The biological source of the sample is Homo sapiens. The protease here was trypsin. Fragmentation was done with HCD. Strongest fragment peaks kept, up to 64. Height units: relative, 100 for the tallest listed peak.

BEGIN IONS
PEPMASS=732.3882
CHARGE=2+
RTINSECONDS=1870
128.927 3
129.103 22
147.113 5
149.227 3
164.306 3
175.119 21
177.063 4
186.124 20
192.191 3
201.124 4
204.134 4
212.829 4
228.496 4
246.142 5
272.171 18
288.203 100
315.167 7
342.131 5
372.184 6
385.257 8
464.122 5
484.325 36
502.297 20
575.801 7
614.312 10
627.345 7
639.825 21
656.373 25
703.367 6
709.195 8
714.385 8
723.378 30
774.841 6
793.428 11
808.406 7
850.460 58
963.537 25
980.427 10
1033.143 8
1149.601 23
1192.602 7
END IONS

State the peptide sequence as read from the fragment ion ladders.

With m/z 732.3882 and charge 2+, the precursor has a neutral mass of 1462.762 Da.

y series, read from the C-terminus, beginning at water plus a proton (19.018):
y1 175.119: +156.101 = R
y2 272.171: +97.052 = P
y3 385.257: +113.086 = L/I
y4 484.325: +99.068 = V
y6 656.373: +172.048 = a gap consistent with D + G
y7 793.428: +137.055 = H
y8 850.460: +57.032 = G
y9 963.537: +113.077 = L/I
y? 1149.601: +186.064 = a gap consistent with W, or A + D, or E + G
Delta (MH+ - last y): 314.17 = a gap consistent with K + W

b-ion series, N-terminus onward, starting at 1.007 (a proton):
b2 186.124: +185.117 = a gap consistent with G + K
b3 315.167: +129.043 = E
b4 372.184: +57.017 = G
b6 614.312: +242.128 = a gap consistent with E + L/I, or K + N
b8 808.406: +194.094 = a gap consistent with G + H, or P + P
b? 1192.602: +384.196 = a gap that this step does not resolve
The gap from the last b ion to the whole peptide (MH+, less water) is 253.16, which corresponds to a gap consistent with P + R

The complement of y 963.537 lies 129.06 from b 372.184: possibly E

Reading, N- to C-terminus: {185.117}EG{129.06}LGH{172.048}VLPR (unresolved stretches are given as masses). L is written for L/I.

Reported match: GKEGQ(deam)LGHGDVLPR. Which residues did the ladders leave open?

- GK: calculated 185.116, observed 185.117
- Q(deam): calculated 129.043, observed 129.06
- GD: calculated 172.048, observed 172.048
Total: 1462.753 Da calculated, 1462.762 Da from the precursor.

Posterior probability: 99%
Fragment matches: 175.119 = y1; 272.171 = y2; 385.257 = y3; 484.325 = y4; 656.373 = y6; 793.428 = y7; 850.460 = y8; 963.537 = y9; 1149.601 = y11; 639.825 = y12 2+; 186.124 = b2; 315.167 = b3; 372.184 = b4; 614.312 = b6; 808.406 = b8; 980.427 = b10; 1192.602 = b12; 723.378 = parent-H2O 2+